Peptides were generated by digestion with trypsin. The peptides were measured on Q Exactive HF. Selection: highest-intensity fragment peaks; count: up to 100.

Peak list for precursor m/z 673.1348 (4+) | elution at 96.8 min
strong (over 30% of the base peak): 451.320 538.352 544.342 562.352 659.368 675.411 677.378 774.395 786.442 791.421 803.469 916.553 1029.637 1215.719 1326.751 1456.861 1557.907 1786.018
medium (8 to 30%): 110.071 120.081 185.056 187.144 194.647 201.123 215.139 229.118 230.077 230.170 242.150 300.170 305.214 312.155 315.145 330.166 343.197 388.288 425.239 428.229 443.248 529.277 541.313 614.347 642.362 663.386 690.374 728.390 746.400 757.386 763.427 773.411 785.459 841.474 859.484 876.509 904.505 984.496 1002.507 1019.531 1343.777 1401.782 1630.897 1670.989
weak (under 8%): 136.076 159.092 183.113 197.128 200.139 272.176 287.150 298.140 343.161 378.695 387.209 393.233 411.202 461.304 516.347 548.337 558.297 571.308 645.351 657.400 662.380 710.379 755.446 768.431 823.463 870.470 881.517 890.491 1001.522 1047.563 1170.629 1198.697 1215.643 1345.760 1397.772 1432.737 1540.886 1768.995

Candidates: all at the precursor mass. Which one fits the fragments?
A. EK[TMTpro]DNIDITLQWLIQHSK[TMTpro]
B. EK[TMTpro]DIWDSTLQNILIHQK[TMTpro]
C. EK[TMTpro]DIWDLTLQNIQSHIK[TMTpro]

Selected: A, EK[TMTpro]DNIDITLQWLIQHSK[TMTpro]. Per candidate, the matched b and y ions number 17 for A, 3 for B and 5 for C.

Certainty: 99%
Assigned peaks: Imm-H = 110.071, Imm-W = 159.092, int. IT-CO = 187.144, int. IT-H2O = 197.128, int. ID-CO = 201.123, int. IT = 215.139, int. ID = 229.118, int. DN = 230.077, int. LQ = 242.150, int. WL-CO = 272.176, int. QW-CO = 287.150, int. WL = 300.170, whole tag = 305.214, int. DIT-H2O = 312.155, int. QW = 315.145, int. DIT = 330.166, int. DNI = 343.161, int. TLQ = 343.197, b4-H2O++ = 387.209, y4-H2O++ = 393.233, int. LQW = 428.229, int. IDIT = 443.248, y1 = 451.320, int. TLQW = 529.277, y2 = 538.352, int. LQWL = 541.313, b2-H2O = 544.342, int. K[TMTpro]D = 548.337, b7-NH3++ = 558.297, b2 = 562.352, y3-H2O = 657.400, b3-H2O = 659.368, int. K[TMTpro]DN = 662.380, y8-H2O++ = 663.386, y3 = 675.411, b3 = 677.378, a4 = 763.427, b4-H2O = 773.411, b4-NH3 = 774.395, y4-H2O = 785.459, y4-NH3 = 786.442, b4 = 791.421, y4 = 803.469, a5 = 876.509, b5 = 904.505, y5 = 916.553, b6-H2O = 1001.522, b6-NH3 = 1002.507, b6 = 1019.531, y6 = 1029.637, y7-NH3 = 1198.697, b8-H2O = 1215.643, y7 = 1215.719, y8-NH3 = 1326.751, y8 = 1343.777, y9 = 1456.861, y10-NH3 = 1540.886, y10 = 1557.907, y11 = 1670.989, y12-NH3 = 1768.995, y12 = 1786.018